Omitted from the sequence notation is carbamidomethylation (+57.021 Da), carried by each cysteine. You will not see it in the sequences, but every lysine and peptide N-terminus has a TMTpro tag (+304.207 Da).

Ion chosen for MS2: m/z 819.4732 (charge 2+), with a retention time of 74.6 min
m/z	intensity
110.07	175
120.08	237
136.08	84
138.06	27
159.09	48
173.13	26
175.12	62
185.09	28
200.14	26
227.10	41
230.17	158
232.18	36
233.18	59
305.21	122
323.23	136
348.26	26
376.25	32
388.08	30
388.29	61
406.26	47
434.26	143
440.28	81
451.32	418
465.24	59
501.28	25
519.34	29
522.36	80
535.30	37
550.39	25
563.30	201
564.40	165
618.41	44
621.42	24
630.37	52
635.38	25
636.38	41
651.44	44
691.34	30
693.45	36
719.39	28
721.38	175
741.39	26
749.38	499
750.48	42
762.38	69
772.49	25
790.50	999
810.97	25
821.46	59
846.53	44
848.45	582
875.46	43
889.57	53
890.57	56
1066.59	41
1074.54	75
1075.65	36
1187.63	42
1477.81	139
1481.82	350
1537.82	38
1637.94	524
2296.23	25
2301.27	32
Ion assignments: 451.32 [y1], 564.40 [y2], 693.45 [y3], 790.50 [y4], 889.57 [y5], 1075.65 [y6], 434.26 [b1], 563.30 [b2], 749.38 [b3], 848.45 [b4], 1074.54 [b6], 1187.63 [b7], 772.49 [y4-18], 406.26 [a1], 535.30 [a2], 721.38 [a3], 1637.94 [parent], 227.10 [internal PE], 159.09 [immonium W], 305.21 [cleaved tag], 890.57 [y5 isotope]
Match: EEWVPELK [0.99]
Modifications: only the fixed ones; Elemental formula: C64[13C]14H122N12[15N]4O21; Explained intensity: 61%; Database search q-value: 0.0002; Order not fixed by the main ion series: none

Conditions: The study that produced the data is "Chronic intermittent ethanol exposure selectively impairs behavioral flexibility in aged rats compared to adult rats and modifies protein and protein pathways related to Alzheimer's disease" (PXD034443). Species of origin: Rattus norvegicus. Sample details: material: hippocampus; time: young adult (8 weeks old at start); tmt mix: ethanol gavage and water gavage rats; fraction: 22. The digestion used trypsin. MS/MS acquired on Q Exactive HF.